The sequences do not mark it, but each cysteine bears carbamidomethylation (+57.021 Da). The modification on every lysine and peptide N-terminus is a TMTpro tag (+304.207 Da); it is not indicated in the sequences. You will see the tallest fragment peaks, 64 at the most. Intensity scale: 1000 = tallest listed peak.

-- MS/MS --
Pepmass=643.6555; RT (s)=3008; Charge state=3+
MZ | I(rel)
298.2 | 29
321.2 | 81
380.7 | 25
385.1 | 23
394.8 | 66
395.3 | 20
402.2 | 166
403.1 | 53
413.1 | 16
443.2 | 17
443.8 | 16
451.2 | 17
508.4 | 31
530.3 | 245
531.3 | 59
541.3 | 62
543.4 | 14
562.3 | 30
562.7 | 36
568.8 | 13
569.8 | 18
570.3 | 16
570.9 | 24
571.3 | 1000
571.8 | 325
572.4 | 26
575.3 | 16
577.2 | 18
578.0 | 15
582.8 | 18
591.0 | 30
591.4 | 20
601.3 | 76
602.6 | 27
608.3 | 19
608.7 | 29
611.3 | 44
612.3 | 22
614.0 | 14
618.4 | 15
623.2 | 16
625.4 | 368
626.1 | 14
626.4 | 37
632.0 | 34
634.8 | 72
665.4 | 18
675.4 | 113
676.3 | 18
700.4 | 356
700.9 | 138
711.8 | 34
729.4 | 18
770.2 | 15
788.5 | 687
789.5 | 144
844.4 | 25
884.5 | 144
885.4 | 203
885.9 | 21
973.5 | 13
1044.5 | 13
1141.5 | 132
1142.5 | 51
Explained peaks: 530.3: y4, 601.3: y5, 844.4: y7, 1044.5: y9, 1141.5: y10, 571.3: y10++, 675.4: b4, 788.5: b5, 885.4: b6, 700.4: b11++, 562.3: y10-H2O++, 531.3: y4 isotope, 676.3: b4 isotope, 789.5: b5 isotope, 1142.5: y10 isotope
Assignment: SPEGIPAEDQAPEER
Conf.: 99%
Mods: only the fixed ones; Chemical formula: C75[13C]7H130N20[15N]2O31; Monoisotopic mass: 1927.9448 Da; Error: -0.1 ppm; Backbone bonds with an ion: 6 of 14; Protein match: Putative efflux transporter protein (KY5_0480c, A0A291Q1W5); Organism: Streptomyces formicae; Observed mass: 1927.945 Da; Order not shown by the fragments: S1-G4, A7-E8, D9-Q10, P12-R15

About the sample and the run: Sample species: Streptomyces formicae. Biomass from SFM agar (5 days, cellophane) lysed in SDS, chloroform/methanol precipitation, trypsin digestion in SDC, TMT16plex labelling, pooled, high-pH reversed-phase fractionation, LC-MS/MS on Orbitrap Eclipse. Sample details: material: whole-cell biomass; medium: SFM agar; time: 5 days growth. Peptides were produced with trypsin as the protease. MS instrument: Orbitrap Eclipse | fragmentation: CID. Expect fragment mass errors of up to 0.5 m/z.